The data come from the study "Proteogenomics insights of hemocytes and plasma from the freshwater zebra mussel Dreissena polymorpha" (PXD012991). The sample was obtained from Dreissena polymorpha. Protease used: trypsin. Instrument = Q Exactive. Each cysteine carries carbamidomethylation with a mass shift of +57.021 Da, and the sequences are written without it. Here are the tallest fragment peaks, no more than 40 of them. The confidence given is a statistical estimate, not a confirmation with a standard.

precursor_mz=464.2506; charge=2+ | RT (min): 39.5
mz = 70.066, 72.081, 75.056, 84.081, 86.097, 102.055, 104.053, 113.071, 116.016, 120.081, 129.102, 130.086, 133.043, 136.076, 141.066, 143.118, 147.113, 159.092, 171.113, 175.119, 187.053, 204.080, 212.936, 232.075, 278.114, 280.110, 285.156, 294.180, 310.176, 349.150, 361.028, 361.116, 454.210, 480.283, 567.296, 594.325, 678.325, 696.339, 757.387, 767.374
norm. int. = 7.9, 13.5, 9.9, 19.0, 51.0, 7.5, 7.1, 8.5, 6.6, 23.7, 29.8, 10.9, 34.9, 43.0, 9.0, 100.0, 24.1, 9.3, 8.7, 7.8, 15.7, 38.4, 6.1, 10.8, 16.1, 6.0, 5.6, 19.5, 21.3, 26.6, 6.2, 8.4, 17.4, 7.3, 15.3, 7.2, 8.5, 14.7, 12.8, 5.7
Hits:
1. GIYNAVYK (99%)
Modified residues: none
Elemental formula: C44H66N10O12
Monoisotopic mass: 926.4862 Da
Precursor error: +0.5 ppm
Matched intensity: 57%
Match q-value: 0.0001
Protein's organism: Dreissena polymorpha
Explained peaks: imm(V) = 72.08, imm(K-17) = 84.08, imm(L/I) = 86.10, y1-18 = 129.10, y1-17 = 130.09, imm(Y) = 136.08, a2 = 143.12, y1 = 147.11, b2 = 171.11, YN internal = 278.11, NAV internal = 285.16, y2 = 310.18, YNA internal = 349.15, y4 = 480.28, y5 = 594.33, y6 = 757.39
Likely also present: CAELCFK, 2+, precursor 464.21. Ions: b2 = 232.08, y2 = 294.18, b3 = 361.12, y3 = 454.21, y4 = 567.30, y5 = 696.34, y6 = 767.37